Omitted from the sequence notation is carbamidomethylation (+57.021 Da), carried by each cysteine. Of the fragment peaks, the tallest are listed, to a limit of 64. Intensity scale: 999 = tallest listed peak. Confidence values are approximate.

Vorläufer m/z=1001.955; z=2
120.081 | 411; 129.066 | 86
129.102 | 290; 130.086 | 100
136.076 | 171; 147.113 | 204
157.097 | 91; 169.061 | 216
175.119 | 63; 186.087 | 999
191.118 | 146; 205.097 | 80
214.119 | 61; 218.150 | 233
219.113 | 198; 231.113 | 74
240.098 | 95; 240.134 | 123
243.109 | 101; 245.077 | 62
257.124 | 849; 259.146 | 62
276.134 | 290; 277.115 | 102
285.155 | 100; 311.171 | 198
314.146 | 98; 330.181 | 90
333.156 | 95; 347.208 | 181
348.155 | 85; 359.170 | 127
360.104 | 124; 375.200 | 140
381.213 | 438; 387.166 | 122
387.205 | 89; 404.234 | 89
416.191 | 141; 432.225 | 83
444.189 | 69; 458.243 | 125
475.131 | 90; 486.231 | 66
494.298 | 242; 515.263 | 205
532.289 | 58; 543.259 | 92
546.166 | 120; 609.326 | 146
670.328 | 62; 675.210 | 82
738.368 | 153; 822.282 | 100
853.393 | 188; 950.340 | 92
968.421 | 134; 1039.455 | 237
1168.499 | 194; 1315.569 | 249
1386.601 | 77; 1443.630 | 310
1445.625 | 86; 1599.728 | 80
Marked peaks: {"y1": 147.113, "y2": 218.150, "y3": 381.213, "y4": 494.298, "y5": 609.326, "y6": 738.368, "y7": 853.393, "y8": 968.421, "y9": 1039.455, "y10": 1168.499, "y11": 1315.569, "y12": 1386.601, "y13": 1443.630, "y15": 1599.728, "b2": 186.087, "b3": 257.124, "y1-H2O": 129.102, "y1-NH3": 130.086, "b2-NH3": 169.061, "b3-NH3": 240.098, "b4-NH3": 387.166, "b5-NH3": 444.189, "b6-NH3": 543.259, "b8-H2O": 670.328, "internal GA": 129.066, "internal GV": 157.097, "internal AF-CO": 191.118, "internal FG": 205.097, "internal GVG": 214.119, "internal AF": 219.113, "internal DE": 245.077, "internal AFG": 276.134, "internal GVGA": 285.155, "internal AFE": 348.155, "internal DDE": 360.104, "internal AFGV": 375.200, "internal DDED": 475.131, "imm(F)": 120.081, "imm(Y)": 136.076}
Proposed sequence: GQAFGVGAFEADDEDIYAK - 0.99
Formula: C89H127N21O32
Monoisotopic mass: 2001.8956 Da
Matched intensity: 75%
Bond coverage: 16 of 18
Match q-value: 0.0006
Precursor neutral mass: 2001.895 Da
Residues whose order the peaks leave open: G1-Q2, G5-V6

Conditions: Species in the dataset: Spodoptera frugiperda and Trichoplusia ni. Digestion was done with trypsin. Fragments with a clear isotope pattern were recalculated as singly charged ions.